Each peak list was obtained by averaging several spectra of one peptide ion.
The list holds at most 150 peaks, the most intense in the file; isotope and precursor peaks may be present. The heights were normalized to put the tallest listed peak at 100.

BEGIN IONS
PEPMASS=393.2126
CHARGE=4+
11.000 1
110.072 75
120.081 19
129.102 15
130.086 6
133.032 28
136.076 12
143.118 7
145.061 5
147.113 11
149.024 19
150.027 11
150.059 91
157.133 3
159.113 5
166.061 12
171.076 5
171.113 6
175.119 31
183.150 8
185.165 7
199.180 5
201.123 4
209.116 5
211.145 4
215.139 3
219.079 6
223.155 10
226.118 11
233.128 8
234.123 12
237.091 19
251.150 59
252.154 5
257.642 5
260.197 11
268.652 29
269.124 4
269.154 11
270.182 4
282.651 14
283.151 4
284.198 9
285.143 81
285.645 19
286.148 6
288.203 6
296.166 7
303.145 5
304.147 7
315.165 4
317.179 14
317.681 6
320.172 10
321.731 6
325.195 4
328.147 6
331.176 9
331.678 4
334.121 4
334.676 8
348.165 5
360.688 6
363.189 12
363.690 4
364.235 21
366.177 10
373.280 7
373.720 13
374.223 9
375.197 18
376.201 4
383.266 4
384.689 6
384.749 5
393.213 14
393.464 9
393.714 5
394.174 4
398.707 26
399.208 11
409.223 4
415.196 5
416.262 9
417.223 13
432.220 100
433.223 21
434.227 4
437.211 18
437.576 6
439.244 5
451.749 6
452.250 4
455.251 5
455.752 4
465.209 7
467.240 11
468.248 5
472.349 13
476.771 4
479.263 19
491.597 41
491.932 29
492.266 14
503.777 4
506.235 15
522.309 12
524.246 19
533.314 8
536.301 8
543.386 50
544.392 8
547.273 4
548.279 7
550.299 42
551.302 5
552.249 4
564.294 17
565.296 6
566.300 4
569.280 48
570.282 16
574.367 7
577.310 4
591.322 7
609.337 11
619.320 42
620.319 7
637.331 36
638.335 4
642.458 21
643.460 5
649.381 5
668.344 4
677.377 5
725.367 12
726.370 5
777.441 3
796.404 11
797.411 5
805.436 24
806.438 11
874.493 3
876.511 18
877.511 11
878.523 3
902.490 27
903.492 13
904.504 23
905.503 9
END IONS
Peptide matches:
1. PYRFPLAGVHGAER, firm, 99%
Monoisotopic mass: 1568.8212 Da
Bonds covered: 11 of 13
Protein's organism: Escherichia coli
Order not shown by the fragments: Y2-R3, A12-E13
Annotated peaks: y1 +R 175.119 | y3 +AE 375.197 | y4 +G 432.220 | y5 +H 569.280 | y5^2+ 285.143 | y6 +V 668.344 | y6^2+ 334.676 | y7 +G 725.367 | y7^2+ 363.189 | y8 +A 796.404 | y8^2+ 398.707 | y9^2+ +L 455.251 | y10^2+ +P 503.777 | y11^2+ +F 577.310 | y13^3+ +YR 491.597 | b3 +PYR 417.223 | b3^2+ 209.116 | b4 +F 564.294 | b4^2+ 282.651 | b5^2+ +P 331.176 | b8 +LAG 902.490 | b8^2+ 451.749 | y2-H2O 286.148 | y4-NH3 415.196 | y5-NH3 552.249 | b4-NH3 547.273 | a2 233.128 | a4 536.301 | a8 874.493 | prec^4+ 393.213 | int(YRF) 467.240 | imm. H 110.072 | imm. F 120.081 | imm. Y 136.076 | b4^2+ M+1 283.151 | y5^2+ M+1 285.645 | b5^2+ M+1 331.678 | y7^2+ M+1 363.690 | y3 M+1 376.201 | prec^4+ M+1 393.464 | prec^4+ M+2 393.714 | y8^2+ M+1 399.208 | y4 M+1 433.223 | y4 M+2 434.227 | b8^2+ M+1 452.250 | y9^2+ M+1 455.752 | int(YRF) M+1 468.248 | y13^3+ M+1 491.932 | y13^3+ M+2 492.266 | b4 M+1 565.296 | b4 M+2 566.300 | y5 M+1 570.282 | y7 M+1 726.370 | y8 M+1 797.411 | b8 M+1 903.492

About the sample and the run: Biological source: Escherichia coli. For these spectra the fragmentation method was HCD.